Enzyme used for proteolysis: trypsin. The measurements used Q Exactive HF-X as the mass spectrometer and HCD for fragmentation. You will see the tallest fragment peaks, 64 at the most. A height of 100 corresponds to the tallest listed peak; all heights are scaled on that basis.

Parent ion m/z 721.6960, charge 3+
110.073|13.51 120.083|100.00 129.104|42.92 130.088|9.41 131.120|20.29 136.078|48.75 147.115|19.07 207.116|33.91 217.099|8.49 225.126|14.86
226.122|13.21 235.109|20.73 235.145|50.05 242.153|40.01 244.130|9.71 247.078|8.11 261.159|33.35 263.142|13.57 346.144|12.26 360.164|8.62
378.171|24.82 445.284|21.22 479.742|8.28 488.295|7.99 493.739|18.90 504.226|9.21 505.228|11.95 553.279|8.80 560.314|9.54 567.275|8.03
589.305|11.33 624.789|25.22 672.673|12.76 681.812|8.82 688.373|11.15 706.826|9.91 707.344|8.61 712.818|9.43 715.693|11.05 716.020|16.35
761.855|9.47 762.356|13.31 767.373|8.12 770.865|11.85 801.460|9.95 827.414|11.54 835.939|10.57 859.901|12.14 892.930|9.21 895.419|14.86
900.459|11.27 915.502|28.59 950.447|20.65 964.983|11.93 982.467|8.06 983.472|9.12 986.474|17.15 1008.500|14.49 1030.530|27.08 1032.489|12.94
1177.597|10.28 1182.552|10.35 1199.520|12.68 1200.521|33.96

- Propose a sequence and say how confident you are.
  FSEEKVEHFN[+0.9840]NLQDALNK
Reliability: almost certain
Close rivals: none close

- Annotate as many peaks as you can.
  immonium F = 120.083, y1-18 = 129.104, LQ internal = 242.153, a2 = 207.116, y2 = 261.159, y8 = 915.502, y9 = 1030.530, b10(2+) = 624.789, y4 = 445.284, b2 = 235.109, y1 = 147.115, b8(2+) = 493.739, b8 = 986.474, prec-17(3+) = 716.020, b15(2+) = 895.419, y17(2+) = 1008.500, immonium H = 110.073, y17(3+) = 672.673, b3-18 = 346.144, b14(2+) = 859.901, y16(2+) = 964.983, y10(2+) = 589.305, y15(2+) = 900.459, y6 = 688.373, prec-18(3+) = 715.693, y14(2+) = 835.939, y10 = 1177.597, y7 = 801.460, y2-17 = 244.130, y5 = 560.314, y1-17 = 130.088, b11(2+) = 681.812, b2-18 = 217.099, b9(2+) = 567.275